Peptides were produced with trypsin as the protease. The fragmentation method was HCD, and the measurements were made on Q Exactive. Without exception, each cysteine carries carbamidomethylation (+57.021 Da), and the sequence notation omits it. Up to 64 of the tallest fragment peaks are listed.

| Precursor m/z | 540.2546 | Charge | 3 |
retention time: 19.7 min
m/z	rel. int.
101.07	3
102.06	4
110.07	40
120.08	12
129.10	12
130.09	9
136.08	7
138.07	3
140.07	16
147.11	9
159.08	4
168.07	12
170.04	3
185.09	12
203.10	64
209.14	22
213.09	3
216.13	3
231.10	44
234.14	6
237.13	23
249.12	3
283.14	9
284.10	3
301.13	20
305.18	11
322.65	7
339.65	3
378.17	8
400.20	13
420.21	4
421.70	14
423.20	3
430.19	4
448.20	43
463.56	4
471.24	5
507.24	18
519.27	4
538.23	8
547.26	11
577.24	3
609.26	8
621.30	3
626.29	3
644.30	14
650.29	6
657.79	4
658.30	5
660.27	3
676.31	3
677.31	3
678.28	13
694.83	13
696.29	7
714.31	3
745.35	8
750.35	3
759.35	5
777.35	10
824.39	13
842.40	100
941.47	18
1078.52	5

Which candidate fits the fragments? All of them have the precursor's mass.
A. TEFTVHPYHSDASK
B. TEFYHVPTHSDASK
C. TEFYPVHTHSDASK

TEFYHVPTHSDASK, labeled B. Per candidate, the matched b and y ions number 13 for A, 22 for B and 15 for C.

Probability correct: 99%
Assigned peaks: 102.06 immonium E | 110.07 immonium H | 120.08 immonium F | 129.10 y1-H2O | 130.09 y1-NH3 | 136.08 immonium Y | 147.11 y1 | 159.08 internal AS | 203.10 a2 | 209.14 internal HV-CO | 213.09 b2-H2O | 216.13 y2-H2O | 231.10 b2 | 234.14 y2 | 237.13 internal HV | 301.13 internal YH | 305.18 y3 | 322.65 y6²⁺ | 339.65 b5²⁺ | 378.17 b3 | 400.20 internal YHV | 420.21 y4 | 421.70 y8²⁺ | 423.20 internal PTHS | 448.20 internal FYH | 463.56 y12³⁺ | 471.24 y9²⁺ | 507.24 y5 | 538.23 internal PTHSD | 547.26 internal FYHV | 577.24 internal EFYH | 609.26 internal PTHSDA | 621.30 y11²⁺ | 626.29 y6-H2O | 644.30 y6 | 650.29 a5 | 657.79 b11²⁺ | 658.30 b11²⁺ M+1 | 660.27 b5-H2O | 678.28 b5 | 694.83 y12²⁺ | 745.35 y7 | 750.35 y13-H2O²⁺ | 759.35 y13²⁺ | 777.35 b6 | 824.39 y8-H2O | 842.40 y8 | 941.47 y9 | 1078.52 y10